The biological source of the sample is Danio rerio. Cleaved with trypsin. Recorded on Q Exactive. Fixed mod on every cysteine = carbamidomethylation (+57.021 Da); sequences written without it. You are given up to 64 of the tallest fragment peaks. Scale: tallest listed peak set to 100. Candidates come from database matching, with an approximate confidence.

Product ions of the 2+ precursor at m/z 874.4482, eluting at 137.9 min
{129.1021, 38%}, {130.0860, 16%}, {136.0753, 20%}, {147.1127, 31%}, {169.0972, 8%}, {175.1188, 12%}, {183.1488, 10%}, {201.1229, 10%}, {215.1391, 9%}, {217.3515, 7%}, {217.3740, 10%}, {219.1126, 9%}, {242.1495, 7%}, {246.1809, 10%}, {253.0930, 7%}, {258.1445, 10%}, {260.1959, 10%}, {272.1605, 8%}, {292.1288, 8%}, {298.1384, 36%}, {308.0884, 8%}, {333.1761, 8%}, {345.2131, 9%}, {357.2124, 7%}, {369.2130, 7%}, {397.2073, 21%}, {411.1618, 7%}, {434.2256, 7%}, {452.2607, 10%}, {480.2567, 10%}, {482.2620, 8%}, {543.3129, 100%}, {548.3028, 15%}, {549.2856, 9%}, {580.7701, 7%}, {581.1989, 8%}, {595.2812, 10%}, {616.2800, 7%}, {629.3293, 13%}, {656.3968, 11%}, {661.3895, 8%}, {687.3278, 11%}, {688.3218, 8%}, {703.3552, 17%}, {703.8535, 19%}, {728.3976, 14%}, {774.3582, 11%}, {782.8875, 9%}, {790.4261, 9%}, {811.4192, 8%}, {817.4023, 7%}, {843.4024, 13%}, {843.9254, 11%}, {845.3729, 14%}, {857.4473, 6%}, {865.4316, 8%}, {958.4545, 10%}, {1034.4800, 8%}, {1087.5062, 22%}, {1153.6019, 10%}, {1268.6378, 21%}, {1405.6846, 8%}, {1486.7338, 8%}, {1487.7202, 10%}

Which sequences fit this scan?
1. LASAHDSYIEISSNIK, 0.99

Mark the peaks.
129.10 → y1-H2O
130.09 → y1-NH3
136.08 → immonium Y
147.11 → y1
260.20 → y2
272.16 → b3
357.21 → y3-NH3
411.16 → int. SAHD
452.26 → y8²⁺
480.26 → b5
548.30 → y5
595.28 → b6
661.39 → y6
703.36 → y12²⁺
703.85 → y12²⁺ iso1
790.43 → y7
845.37 → b8
865.43 → prec-H2O²⁺
958.45 → b9
1087.51 → b10
1153.60 → y10
1268.64 → y11
1405.68 → y12

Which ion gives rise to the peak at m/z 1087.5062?
The ion at m/z 1087.5062 is b10, corresponding to the first 10 residues (LASAHDSYIE), charge 1+.